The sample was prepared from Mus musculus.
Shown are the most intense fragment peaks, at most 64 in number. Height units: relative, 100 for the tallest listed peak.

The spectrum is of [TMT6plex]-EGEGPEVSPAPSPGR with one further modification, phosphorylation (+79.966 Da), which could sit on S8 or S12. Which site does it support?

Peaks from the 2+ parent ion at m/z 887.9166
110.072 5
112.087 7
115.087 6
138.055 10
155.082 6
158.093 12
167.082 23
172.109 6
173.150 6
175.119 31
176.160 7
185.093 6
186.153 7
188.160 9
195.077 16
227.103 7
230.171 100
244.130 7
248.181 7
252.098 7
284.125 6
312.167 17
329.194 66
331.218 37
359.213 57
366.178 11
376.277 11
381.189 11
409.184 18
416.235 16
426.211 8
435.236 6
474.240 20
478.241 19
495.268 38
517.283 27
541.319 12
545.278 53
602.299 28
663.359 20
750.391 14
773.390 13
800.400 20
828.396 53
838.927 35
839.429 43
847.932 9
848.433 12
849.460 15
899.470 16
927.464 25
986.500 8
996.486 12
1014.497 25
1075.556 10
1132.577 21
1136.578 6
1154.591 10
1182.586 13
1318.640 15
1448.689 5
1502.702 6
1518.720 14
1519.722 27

The site that agrees with b8 at 1014.497 and b10 at 1182.586 is S12 and not S8. S12 bears the modification, and the peptide is [TMT6plex]-EGEGPEVSPAPS[Phospho]PGR.

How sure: 99%
Peak identities:
immonium R-NH3	112.087
internal GP	155.082
y1-NH3	158.093
internal SP-H2O	167.082
y1	175.119
internal SP	185.093
internal PE	227.103
cleaved tag	230.171
internal EGP	284.125
y3-NH3	312.167
y3	329.194
a1	331.218
b1	359.213
b2	416.235
y5-H3PO4	495.268
a3	517.283
b3	545.278
b4	602.299
y7-H3PO4	663.359
y8-H3PO4	750.391
a6	800.400
b6	828.396
parent-H3PO4 2+	838.927
parent-H3PO4 2+ isotope	839.429
y9-H3PO4	849.460
a7	899.470
b7	927.464
a8	986.500
b8-H2O	996.486
b8	1014.497
y11-H3PO4	1075.556
y12-H3PO4	1132.577
a10	1154.591
b10	1182.586
y14-H3PO4	1318.640